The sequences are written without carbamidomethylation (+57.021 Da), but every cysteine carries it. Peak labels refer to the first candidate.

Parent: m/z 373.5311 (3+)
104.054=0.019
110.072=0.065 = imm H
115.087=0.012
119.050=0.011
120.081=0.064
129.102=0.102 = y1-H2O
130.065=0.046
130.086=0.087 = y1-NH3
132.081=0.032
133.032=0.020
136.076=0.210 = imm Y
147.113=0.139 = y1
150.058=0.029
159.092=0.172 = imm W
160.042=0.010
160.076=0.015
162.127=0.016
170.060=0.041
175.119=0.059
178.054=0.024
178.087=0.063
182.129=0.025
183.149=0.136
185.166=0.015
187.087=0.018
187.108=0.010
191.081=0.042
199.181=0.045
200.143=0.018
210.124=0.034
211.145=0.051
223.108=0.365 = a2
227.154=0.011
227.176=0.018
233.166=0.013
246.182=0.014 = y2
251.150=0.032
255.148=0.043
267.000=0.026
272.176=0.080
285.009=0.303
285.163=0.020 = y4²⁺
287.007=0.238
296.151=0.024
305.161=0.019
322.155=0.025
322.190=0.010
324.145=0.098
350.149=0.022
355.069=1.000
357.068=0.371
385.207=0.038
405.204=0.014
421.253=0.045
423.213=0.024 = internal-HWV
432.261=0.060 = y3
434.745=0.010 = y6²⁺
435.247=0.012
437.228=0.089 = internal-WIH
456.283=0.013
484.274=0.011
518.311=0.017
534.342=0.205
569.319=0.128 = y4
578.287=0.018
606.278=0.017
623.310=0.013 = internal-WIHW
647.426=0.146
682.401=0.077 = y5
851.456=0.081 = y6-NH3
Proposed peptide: SYWIHWVK (near certain, 98%)
PTMs: none | Formula: C57H75N13O11 | Calculated mass: 1117.5709 Da | Precursor error: +0.5 ppm | Intensity explained: 31% | Backbone bonds with an ion: 6 of 7 | Protein's organism: Mus musculus | Neutral mass: 1117.571 Da

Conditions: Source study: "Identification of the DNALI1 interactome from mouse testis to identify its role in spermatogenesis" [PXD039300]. The sample material stems from Mus musculus. The sample: material: testis; genotype: wild type; treatment: anti-DNALI1 immunoprecipitation; extract: anti-DNALI1 immunoprecipitate; method: Orbitrap Fusion HCD DDA. Digestion protease: trypsin. Charge deconvolution was applied to those fragments whose charge was readable.